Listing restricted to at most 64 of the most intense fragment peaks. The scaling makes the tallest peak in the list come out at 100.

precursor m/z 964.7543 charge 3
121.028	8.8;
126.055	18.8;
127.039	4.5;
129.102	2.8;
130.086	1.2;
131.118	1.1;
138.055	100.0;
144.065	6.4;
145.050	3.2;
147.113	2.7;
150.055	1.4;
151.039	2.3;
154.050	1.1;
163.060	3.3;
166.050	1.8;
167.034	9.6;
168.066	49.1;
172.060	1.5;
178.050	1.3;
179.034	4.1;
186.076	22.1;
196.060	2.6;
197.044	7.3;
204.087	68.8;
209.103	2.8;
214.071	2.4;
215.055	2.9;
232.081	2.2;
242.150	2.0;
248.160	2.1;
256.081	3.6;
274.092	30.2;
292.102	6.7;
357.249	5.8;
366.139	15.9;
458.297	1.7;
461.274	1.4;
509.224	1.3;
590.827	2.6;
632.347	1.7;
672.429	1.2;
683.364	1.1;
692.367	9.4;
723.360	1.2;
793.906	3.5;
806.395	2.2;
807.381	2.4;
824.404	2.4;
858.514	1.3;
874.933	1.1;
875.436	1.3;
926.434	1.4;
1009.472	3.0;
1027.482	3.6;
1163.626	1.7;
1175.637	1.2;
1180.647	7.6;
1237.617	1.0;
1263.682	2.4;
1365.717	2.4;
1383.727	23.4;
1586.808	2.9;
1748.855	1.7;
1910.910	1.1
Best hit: HAN(+1710.60)WTLTPLK at M+1 - 0.90
Molecular formula: C120H191N19O62 | Share of listed intensity explained: 78% | Cleavages seen: 6 of 9 | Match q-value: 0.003 | Residues whose order the peaks leave open: H1-A2, T5-L6, P8-L9
Fragment matches:
mz,ion
129.102,y1-H2O
130.086,y1-NH3
138.055,HexNAc fragment oxonium
144.065,HexNAc fragment oxonium
147.113,y1
168.066,HexNAc-2H2O oxonium
186.076,HexNAc-H2O oxonium
204.087,HexNAc oxonium
209.103,b2
274.092,NeuAc-H2O oxonium
292.102,NeuAc oxonium
357.249,y3
366.139,HexHexNAc oxonium
458.297,y4
509.224,b4
590.827,Y0 2+
672.429,y6
692.367,Y1 2+
723.360,b6
793.906,Y2 2+
806.395,b7-H2O
807.381,b7-NH3
824.404,b7
858.514,y7
874.933,Y3 2+
875.436,Y3 2+ isotope
1180.647,Y0
1383.727,Y1
1586.808,Y2
1748.855,Y3
1910.910,Y4

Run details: Proteolysis was carried out with trypsin. These spectra were measured on Q Exactive.